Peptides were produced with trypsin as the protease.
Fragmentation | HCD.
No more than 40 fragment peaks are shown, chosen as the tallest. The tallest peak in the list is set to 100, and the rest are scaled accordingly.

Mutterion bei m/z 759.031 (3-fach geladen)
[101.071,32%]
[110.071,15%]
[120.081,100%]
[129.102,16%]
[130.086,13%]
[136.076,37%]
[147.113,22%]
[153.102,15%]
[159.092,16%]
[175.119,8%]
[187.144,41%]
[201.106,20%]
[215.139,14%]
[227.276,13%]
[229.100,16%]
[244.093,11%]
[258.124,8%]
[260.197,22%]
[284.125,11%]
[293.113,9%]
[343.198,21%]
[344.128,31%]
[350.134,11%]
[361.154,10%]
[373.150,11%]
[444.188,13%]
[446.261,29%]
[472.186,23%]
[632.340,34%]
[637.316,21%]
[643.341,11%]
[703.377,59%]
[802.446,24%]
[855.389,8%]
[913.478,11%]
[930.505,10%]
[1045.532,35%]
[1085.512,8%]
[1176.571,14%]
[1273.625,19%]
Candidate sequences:
1. TLQYYEGFPMDQVAWGEIK (0.99)
Formula: C106H151N23O31S | Monoisotopic mass: 2274.0667 Da | Matched intensity: 89% | Backbone bonds with an ion: 13 of 18 | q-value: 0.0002 | Observed mass: 2274.071 Da | Specificity: one end was not made by the enzyme | Residues the ladder does not order: T1-L2, Y4-G7, G16-E17
Labelled peaks:
mz,ion
101.071,imm Q
120.081,imm F
129.102,y1-H2O
130.086,y1-NH3
136.076,imm Y
147.113,y1
159.092,imm W
187.144,a2
201.106,internal-PM-CO
215.139,b2
229.100,internal-PM
244.093,internal-DQ
258.124,internal-AW
260.197,y2
293.113,internal-YE
343.198,b3
344.128,internal-PMD
350.134,internal-YEG
373.150,internal-WGE
444.188,internal-AWGE
446.261,y4
472.186,internal-PMDQ
632.340,y5
637.316,y11++
703.377,y6
802.446,y7
855.389,b7
913.478,y8-NH3
930.505,y8
1045.532,y9
1176.571,y10
1273.625,y11